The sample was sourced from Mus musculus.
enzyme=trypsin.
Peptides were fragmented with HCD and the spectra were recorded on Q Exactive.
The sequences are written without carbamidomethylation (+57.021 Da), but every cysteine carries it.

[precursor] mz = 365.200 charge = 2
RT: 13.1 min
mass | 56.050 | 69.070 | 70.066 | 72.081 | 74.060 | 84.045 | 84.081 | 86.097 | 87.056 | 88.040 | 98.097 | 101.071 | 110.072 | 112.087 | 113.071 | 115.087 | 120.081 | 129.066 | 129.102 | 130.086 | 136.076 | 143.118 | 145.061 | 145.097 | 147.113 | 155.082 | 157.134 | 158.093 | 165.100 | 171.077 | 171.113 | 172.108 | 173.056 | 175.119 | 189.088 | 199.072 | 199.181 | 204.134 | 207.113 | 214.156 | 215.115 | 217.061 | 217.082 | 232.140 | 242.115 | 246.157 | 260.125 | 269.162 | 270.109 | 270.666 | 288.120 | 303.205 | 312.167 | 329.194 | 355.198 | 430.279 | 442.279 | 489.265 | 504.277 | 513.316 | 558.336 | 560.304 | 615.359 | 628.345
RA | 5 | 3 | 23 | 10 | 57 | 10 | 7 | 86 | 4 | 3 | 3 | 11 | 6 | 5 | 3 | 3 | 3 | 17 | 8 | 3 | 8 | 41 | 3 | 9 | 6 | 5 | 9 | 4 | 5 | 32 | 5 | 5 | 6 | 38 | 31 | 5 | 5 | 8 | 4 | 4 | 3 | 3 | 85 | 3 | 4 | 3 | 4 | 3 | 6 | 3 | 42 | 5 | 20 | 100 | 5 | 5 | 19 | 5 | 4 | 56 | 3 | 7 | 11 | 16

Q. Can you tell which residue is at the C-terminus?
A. Residue: arginine (R).

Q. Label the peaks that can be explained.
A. 70.066 = Imm-P, 74.060 = a1, 86.097 = Imm-L/I, 88.040 = Imm-D, 112.087 = Imm-R-NH3, 155.082 = internal PG, 158.093 = y1-NH3, 175.119 = y1, 189.088 = a2, 199.072 = b2-H2O, 215.115 = y2-NH3, 217.082 = b2, 232.140 = y2, 260.125 = a3, 270.109 = b3-H2O, 288.120 = b3, 312.167 = y3-NH3, 329.194 = y3, 442.279 = y4, 513.316 = y5, 628.345 = y6

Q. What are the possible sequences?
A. TDAIPGR
How sure: almost certain

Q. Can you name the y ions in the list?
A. y1, y2, y3, y4, y5 and y6.

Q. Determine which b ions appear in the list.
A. b2 and b3.